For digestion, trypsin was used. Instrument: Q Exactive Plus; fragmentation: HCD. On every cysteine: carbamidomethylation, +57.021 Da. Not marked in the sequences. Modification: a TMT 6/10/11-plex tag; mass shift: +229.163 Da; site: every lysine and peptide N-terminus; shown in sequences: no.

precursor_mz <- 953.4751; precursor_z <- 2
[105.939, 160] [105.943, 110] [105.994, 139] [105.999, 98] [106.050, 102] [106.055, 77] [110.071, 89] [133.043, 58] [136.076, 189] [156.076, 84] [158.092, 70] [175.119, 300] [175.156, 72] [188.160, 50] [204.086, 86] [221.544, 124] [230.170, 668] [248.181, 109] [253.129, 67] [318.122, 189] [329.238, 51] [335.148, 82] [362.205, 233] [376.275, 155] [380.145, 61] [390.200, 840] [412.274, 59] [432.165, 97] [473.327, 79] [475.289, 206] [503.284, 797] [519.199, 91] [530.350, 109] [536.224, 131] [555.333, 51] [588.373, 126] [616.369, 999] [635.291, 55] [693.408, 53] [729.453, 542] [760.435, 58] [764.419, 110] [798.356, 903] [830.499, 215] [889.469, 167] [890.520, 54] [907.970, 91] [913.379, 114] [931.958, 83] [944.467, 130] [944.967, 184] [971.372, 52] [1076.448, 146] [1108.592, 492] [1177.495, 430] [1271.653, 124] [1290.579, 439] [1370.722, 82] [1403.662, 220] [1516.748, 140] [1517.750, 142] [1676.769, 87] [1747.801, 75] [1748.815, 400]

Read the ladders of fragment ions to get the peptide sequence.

With m/z 953.4751 and charge 2+, the precursor has a neutral mass of 1904.936 Da.

Starting from water plus a proton (19.018), the y series reads from the C-terminus:
y1 175.119: +156.101 = R
y2 335.148: +160.029 = C(+57.02)
y4 536.224: +201.076 = tentatively N + S, order unknown
y5 635.291: +99.067 = V
y6 798.356: +163.065 = Y
y7 913.379: +115.023 = D
y8 1076.448: +163.069 = Y
y9 1177.495: +101.047 = T
y10 1290.579: +113.084 = L/I
y11 1403.662: +113.083 = L/I
y12 1516.748: +113.086 = L/I
Whole peptide (MH+) minus the last y ion: 389.19 = C(+57.02) with the terminal +229.16

b series, N-terminal end first, starting from the mass of a proton (1.007):
b1 390.200: +389.193 = C(+57.02) with the terminal +229.16
b2 503.284: +113.084 = L/I
b3 616.369: +113.085 = L/I
b4 729.453: +113.084 = L/I
b5 830.499: +101.046 = T
b7 1108.592: +278.093 = tentatively D + Y, or F + M, or M + M(+15.99), order unknown
b8 1271.653: +163.061 = Y
b9 1370.722: +99.069 = V

Putting the steps together: CLLLTYDYV<201.076>CR. This is not a full sequence. I and L are not distinguished.

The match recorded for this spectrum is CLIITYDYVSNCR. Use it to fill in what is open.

201.076 Da is SN, whose residues add up to 201.075.
Calculated mass 1904.933 Da; observed 1904.936 Da.

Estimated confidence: high, 99%
Annotation:
- 175.12: y1
- 335.15: y2
- 536.22: y4
- 635.29: y5
- 798.36: y6
- 913.38: y7
- 1076.45: y8
- 1177.50: y9
- 1290.58: y10
- 1403.66: y11
- 1516.75: y12
- 390.20: b1
- 503.28: b2
- 616.37: b3
- 729.45: b4
- 830.50: b5
- 1108.59: b7
- 1271.65: b8
- 1370.72: b9
- 158.09: y1-NH3
- 318.12: y2-NH3
- 432.17: y3-NH3
- 519.20: y4-NH3
- 362.21: a1
- 475.29: a2
- 588.37: a3
- 944.47: precursor-H2O++
- 944.97: precursor-NH3++
- 380.15: int(TYD)
- 133.04: C(cam) immonium
- 136.08: Y immonium
- 230.17: cleaved tag
- 1517.75: y12 13C